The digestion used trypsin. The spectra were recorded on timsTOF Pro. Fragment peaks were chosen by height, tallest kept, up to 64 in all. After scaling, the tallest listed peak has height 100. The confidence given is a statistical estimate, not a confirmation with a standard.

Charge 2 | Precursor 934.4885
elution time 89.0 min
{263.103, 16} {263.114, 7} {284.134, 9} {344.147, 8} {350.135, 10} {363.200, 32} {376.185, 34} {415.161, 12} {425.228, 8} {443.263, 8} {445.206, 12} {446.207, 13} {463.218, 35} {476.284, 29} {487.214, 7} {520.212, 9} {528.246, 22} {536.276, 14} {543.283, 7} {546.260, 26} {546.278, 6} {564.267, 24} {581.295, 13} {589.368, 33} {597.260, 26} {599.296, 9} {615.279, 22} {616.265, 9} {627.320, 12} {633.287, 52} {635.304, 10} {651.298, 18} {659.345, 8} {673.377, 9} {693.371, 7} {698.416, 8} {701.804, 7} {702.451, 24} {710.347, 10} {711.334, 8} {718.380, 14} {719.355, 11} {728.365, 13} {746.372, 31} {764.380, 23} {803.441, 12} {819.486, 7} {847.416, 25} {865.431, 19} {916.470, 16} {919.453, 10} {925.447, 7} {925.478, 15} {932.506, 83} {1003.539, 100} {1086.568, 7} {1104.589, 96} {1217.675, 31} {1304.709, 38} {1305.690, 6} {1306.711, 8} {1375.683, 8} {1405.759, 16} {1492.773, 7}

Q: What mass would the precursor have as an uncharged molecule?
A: Applying (m/z − 1.00728) × 2 yields 1866.962 Da.

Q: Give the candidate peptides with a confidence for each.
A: FDLSASLTTDDLLLTSR (almost certain)

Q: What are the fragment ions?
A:
y8	932.506
b4	463.218
b3	376.185
y5	589.368
y3	363.200
y4	476.284
y6	702.451
b2	263.103
y13	1405.759
precursor-H2O(2+)	925.478
b4-H2O	445.206
y15(2+)	803.441
y12-NH3(2+)	659.345
internal DDL	344.147
y14	1492.773

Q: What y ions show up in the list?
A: y3, y4, y5, y6, y8, y13, y14 and y15.

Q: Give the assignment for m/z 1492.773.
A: m/z 1492.773 represents y14, namely the last 14 residues (SASLTTDDLLLTSR), charge 1+.